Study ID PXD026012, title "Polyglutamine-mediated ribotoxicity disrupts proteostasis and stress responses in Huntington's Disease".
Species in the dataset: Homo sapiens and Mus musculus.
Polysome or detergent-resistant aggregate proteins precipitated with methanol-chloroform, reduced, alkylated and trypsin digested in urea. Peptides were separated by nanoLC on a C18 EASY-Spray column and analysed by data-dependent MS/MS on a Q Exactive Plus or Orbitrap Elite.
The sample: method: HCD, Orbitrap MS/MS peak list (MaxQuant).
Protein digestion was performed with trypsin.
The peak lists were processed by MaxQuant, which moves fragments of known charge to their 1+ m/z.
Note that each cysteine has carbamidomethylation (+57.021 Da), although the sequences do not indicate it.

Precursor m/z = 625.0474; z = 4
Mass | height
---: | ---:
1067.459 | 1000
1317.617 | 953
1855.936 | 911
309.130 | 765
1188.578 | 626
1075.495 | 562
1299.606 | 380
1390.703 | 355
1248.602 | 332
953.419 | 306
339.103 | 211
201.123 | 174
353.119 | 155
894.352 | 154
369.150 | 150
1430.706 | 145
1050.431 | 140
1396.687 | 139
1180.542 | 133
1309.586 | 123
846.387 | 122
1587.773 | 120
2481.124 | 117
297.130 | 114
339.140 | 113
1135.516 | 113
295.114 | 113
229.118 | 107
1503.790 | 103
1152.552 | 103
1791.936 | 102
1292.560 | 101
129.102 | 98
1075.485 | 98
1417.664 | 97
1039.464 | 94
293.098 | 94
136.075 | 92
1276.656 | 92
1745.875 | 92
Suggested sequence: TGVHHYSGNNIELGTACGKYYR
How sure: 0.90
Modified residues: only the fixed ones | Monoisotopic mass: 2496.1604 Da | Explained intensity: 50% | Neutral mass: 2496.160 Da | Residues the ladder does not order: T1-N9, G14-A16, C17-R22
Fragment ions: 136.075 immonium Y | 846.387 y6 | 953.419 b9 | 1039.464 a10 | 1050.431 b10-NH3 | 1067.459 b10 | 1075.495 y9 | 1152.552 a11 | 1180.542 b11 | 1188.578 y10 | 1292.560 b12-NH3 | 1299.606 y11-H2O | 1309.586 b12 | 1317.617 y11 | 1430.706 y12